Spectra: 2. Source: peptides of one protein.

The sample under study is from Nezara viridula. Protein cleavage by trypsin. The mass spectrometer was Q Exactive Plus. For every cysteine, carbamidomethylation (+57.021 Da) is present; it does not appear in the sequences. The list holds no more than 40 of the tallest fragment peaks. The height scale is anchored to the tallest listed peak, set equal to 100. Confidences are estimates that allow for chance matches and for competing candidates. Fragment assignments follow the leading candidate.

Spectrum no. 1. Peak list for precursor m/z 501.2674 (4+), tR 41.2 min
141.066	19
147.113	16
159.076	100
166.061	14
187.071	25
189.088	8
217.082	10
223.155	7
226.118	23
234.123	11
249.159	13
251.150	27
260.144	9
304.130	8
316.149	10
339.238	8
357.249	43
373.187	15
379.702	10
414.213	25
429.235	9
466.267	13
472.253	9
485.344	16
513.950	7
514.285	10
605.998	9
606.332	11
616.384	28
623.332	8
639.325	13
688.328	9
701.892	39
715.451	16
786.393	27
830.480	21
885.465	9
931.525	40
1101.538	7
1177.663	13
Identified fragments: y1 (147.11), a2 (159.08), b2 (187.07), int. TD-CO (189.09), int. TD (217.08), int. IH-CO (223.16), int. PQ (226.12), int. IH (251.15), int. MK (260.14), int. VTD (316.15), y3-H2O (339.24), y3 (357.25), int. PQF (373.19), int. YIH (414.21), y8^2 (466.27), int. PQFV (472.25), y4 (485.34), y13^3 (513.95), y13^3 iso1 (514.29), y15^3 (606.00), y15^3 iso1 (606.33), y5 (616.38), int. PQFVTD (688.33), y12^2 (701.89), y6 (715.45), y7 (830.48), y8 (931.53), y10 (1177.66)
Ranked matches:
  DAYIHPQFVTDVMKPLK (0.99)

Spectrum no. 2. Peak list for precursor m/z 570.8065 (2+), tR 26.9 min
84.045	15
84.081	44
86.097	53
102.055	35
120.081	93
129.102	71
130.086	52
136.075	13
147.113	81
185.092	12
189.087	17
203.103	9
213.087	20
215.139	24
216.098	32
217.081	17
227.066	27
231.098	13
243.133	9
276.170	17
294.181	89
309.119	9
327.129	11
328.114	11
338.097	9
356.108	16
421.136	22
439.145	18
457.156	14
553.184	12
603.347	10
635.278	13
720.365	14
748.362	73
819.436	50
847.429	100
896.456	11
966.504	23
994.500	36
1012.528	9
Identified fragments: E-H2O immonium (84.05), K-NH3 immonium (84.08), L/I immonium (86.10), E immonium (102.06), F immonium (120.08), y1-H2O (129.10), y1-NH3 (130.09), y1 (147.11), int. ES-CO (189.09), int. ES (217.08), y2-H2O (276.17), y2 (294.18), b5 (635.28), a6 (720.37), b6 (748.36), a7 (819.44), b7 (847.43), a8 (966.50), b8 (994.50)
Ranked matches:
  FRDESLVFK (0.99)

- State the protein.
  ATP-binding cassette sub-family E member 1 (NEZAVI_LOCUS3029, A0A9P0EBN7).

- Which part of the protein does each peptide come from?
  FRDESLVFK (332-340), DAYIHPQFVTDVMKPLK (443-459).

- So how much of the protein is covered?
  Coverage by residue: 26 of 608 (4%).